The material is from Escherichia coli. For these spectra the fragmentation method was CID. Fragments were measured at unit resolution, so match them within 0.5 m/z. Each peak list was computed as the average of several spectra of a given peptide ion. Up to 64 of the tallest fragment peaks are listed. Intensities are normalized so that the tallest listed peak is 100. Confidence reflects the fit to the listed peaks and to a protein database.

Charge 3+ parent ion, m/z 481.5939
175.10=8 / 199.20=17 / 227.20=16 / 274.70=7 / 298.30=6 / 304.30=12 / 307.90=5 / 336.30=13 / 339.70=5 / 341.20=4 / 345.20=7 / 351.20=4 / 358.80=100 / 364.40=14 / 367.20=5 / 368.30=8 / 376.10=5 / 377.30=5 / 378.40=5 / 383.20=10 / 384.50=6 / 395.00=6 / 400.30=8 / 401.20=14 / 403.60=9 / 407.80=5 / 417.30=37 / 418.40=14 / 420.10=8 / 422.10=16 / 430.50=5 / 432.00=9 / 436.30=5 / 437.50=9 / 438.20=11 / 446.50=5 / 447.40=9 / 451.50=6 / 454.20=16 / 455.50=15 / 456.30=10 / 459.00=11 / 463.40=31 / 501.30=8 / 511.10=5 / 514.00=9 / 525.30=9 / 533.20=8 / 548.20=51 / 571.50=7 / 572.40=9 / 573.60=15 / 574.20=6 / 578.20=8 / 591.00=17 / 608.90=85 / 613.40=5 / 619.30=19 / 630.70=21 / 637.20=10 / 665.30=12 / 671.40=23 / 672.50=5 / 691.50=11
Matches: {"IIAIDNSPAMIER": "99%"}
Modified residues: none; Molecular formula: C62H107N17O20S; Share of listed intensity explained: 49%; Backbone bonds with an ion: 9 of 12; Source protein: Carboxy-S-adenosyl-L-methionine synthase (cmoA, P76290); Position in protein: 85-97; Species: Escherichia coli; Residues the ladder does not order: I4-S7
What each peak is: 358.80 y(6)^2 | 608.90 y(11)^2 | 548.20 y(4) | 417.30 y(3) | 619.30 y(5) | 199.20 a(2) | 227.20 b(2) | 573.60 y(10)^2 | 364.40 b(7)^2 | 418.40 y(3) isotope | 304.30 y(2) | 665.30 y(12)^2 | 514.00 b(10)^2 | 175.10 y(1) | 274.70 y(4)^2 | 298.30 b(3)